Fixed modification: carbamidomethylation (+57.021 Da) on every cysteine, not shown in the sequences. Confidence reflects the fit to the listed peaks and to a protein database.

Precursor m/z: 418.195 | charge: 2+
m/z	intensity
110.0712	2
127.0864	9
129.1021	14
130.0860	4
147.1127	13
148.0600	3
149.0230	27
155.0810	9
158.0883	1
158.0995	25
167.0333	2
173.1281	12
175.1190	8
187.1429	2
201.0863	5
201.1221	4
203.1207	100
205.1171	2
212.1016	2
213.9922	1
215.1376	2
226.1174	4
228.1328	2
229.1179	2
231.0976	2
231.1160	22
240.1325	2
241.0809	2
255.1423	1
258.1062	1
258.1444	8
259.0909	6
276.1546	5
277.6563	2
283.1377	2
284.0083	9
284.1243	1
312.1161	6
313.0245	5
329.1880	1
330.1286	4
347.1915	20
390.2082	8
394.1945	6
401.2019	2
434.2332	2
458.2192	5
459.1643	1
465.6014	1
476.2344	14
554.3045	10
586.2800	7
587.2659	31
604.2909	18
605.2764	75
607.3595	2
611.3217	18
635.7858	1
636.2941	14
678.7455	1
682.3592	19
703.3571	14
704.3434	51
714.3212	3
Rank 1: MVQ(deam)EAEK
Estimated confidence: high
Next best: none
Monoisotopic mass: 834.3793 Da | Backbone bonds with an ion: 6 of 6 | Neutral mass: 834.375 Da | Residues the ladder does not order: none
Matched peaks: y(1)-H2O 129.1021, y(1)-NH3 130.0860, y(1) 147.1127, int(EA) 201.0863, int(VQ(deam)-CO) 201.1221, a(2) 203.1207, int(VQ(deam)) 229.1179, int(Q(deam)E-CO) 231.0976, b(2) 231.1160, int(Q(deam)E-H2O) 241.0809, y(2)-H2O 258.1444, int(Q(deam)E) 259.0909, y(2) 276.1546, int(Q(deam)EA-H2O) 312.1161, int(Q(deam)EA) 330.1286, y(3) 347.1915, y(4)-H2O 458.2192, y(4) 476.2344, y(5)-H2O 587.2659, y(5) 605.2764, y(6) 704.3434

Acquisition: The material is from Homo sapiens. The protease here was trypsin. Peptide fragmentation: HCD.